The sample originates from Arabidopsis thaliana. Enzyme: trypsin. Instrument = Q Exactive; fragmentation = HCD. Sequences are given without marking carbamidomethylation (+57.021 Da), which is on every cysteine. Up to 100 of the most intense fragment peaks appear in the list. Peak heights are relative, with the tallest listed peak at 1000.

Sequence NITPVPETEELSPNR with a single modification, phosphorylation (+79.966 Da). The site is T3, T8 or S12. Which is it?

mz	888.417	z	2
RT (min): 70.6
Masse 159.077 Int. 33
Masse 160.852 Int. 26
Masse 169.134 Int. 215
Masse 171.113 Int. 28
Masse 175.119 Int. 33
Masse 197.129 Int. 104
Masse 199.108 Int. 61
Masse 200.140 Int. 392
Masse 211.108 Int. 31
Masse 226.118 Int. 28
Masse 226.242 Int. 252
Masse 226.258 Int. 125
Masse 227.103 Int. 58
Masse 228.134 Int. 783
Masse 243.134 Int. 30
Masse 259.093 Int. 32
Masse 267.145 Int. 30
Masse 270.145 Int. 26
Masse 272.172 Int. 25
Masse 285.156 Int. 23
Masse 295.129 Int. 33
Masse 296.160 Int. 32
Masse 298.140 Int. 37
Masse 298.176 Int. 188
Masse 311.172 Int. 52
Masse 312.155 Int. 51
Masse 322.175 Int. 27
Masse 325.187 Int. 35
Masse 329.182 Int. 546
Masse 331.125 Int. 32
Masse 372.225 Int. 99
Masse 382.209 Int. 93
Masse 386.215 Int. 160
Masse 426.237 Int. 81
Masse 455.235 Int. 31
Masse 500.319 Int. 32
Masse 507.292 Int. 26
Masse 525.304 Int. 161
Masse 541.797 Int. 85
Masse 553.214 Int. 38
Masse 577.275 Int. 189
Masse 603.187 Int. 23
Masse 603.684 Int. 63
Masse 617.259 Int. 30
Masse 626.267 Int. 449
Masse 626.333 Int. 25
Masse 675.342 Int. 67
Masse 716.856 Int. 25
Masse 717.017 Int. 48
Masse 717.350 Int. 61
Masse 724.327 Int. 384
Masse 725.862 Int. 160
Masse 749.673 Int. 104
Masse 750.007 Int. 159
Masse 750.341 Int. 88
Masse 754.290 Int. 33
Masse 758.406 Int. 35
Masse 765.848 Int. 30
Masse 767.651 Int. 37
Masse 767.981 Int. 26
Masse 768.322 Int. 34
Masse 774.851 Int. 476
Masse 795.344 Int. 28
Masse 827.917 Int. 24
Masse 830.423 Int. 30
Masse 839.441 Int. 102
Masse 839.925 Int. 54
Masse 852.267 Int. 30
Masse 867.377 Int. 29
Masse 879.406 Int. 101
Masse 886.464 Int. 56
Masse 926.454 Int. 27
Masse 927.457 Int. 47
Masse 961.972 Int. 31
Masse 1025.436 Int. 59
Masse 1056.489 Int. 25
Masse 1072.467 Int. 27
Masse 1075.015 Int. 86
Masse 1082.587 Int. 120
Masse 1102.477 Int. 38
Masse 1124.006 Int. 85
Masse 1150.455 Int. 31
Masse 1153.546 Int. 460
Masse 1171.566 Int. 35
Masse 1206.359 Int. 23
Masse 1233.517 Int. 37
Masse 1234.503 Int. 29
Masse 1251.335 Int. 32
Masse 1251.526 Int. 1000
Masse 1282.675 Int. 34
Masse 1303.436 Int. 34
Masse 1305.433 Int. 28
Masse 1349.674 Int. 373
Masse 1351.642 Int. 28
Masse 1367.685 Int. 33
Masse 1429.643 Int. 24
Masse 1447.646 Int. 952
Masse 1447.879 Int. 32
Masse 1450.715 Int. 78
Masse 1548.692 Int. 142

The fragment evidence, y4 at 553.214 and y6 at 795.344, agrees with S12 but not with T8. ion(s): b3 at 329.182, y10 at 1251.526 and y12 at 1447.646 | fits: S12 | does not fit: T3. Assigned site S12: NITPVPETEELS(+79.97)PNR.

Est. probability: 0.99
Annotated peaks:
175.119	y1
386.215	y3
553.214	y4
795.344	y6
1025.436	y8
1251.526	y10
626.267	y10++
1447.646	y12
724.327	y12++
1548.692	y13
774.851	y13++
228.134	b2
329.182	b3
426.237	b4
525.304	b5
455.235	y4-H3PO4
927.457	y8-H3PO4
1056.489	y9-H3PO4
1153.546	y10-H3PO4
1233.517	y10-H2O
1234.503	y10-NH3
577.275	y10-H3PO4++
617.259	y10-H2O++
1349.674	y12-H3PO4
1429.643	y12-H2O
675.342	y12-H3PO4++
1450.715	y13-H3PO4
725.862	y13-H3PO4++
765.848	y13-H2O++
211.108	b2-NH3
311.172	b3-H2O
312.155	b3-NH3
507.292	b5-H2O
200.140	a2
879.406	precursor-H2O++
169.134	PV-CO internal
171.113	TP-CO internal
197.129	PV internal
199.108	TP internal
227.103	PE internal
243.134	EL internal
259.093	EE internal
298.176	TPV internal